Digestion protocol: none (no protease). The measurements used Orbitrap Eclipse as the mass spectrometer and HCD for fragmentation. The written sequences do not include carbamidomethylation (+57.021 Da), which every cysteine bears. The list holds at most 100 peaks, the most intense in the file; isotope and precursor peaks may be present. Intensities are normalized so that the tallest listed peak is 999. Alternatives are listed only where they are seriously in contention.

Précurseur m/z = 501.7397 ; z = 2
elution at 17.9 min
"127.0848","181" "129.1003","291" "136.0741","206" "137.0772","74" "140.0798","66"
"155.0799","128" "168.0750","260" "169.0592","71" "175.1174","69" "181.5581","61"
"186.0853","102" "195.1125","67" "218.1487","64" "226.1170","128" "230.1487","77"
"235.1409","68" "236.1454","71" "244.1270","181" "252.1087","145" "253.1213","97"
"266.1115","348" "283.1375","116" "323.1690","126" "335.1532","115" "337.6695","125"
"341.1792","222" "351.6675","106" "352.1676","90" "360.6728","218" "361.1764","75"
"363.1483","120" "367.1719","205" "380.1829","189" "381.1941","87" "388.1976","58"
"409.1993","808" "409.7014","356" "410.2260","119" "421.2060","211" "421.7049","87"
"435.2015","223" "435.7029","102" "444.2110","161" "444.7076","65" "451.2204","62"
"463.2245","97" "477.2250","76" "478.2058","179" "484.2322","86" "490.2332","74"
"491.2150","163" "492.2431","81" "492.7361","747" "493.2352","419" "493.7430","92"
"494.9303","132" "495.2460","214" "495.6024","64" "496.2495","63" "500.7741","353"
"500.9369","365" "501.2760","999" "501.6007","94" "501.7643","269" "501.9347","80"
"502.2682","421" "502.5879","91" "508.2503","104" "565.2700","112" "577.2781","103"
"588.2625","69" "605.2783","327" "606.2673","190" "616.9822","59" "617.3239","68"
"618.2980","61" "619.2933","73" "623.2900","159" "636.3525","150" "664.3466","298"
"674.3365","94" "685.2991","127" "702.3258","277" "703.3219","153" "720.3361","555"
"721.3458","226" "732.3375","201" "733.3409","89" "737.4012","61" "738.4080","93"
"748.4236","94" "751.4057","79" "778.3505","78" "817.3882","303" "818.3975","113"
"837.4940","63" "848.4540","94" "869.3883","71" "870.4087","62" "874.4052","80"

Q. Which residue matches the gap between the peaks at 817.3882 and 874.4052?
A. The gap amounts to 57.0170; the matching residue is glycine (G) at residue mass 57.0215.

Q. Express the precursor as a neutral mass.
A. It is 1001.465 Da, since (m/z − 1.00728) × 2 gives that value.

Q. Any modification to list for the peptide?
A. No modifications to list.

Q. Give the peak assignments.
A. 367.17 y4, 623.29 y6 +QQ, 720.34 y7 +P, 360.67 y7^2+, 817.39 y8 +P, 409.20 y8^2+, 874.41 y9 +G, 186.09 b2 +QG, 283.14 b3 +P, 508.25 b5 +PQ, 444.21 b9^2+, 478.21 y5-NH3, 606.27 y6-NH3, 168.08 b2-H2O, 169.06 b2-NH3, 266.11 b3-NH3, 490.23 b5-H2O, 491.22 b5-NH3, 618.30 b6-H2O, 619.29 b6-NH3, 732.34 b8-H2O, 869.39 b9-H2O, 435.20 b9-H2O^2+, 492.74 precursor-H2O^2+, 127.08 int GP-CO, 155.08 int GP, 195.11 int PP, 226.12 int PQ, 252.11 int GGH, 323.17 int PPQ, 565.27 int PPQQGG, 605.28 int PQQGGH, 361.18 y7^2+ isotope, 409.70 y8^2+ isotope, 435.70 b9-H2O^2+ isotope, 493.24 precursor-H2O^2+ isotope, 721.35 y7 isotope, 733.34 b8-H2O isotope, 818.40 y8 isotope

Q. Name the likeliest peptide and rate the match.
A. QGPPQQGGHP
Match probability: 0.99

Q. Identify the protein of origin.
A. Salivary acidic proline-rich phosphoprotein 1/2 (PRH1, P02810), residues 92 to 101.

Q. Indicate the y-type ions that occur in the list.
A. y4, y6, y7, y8 and y9.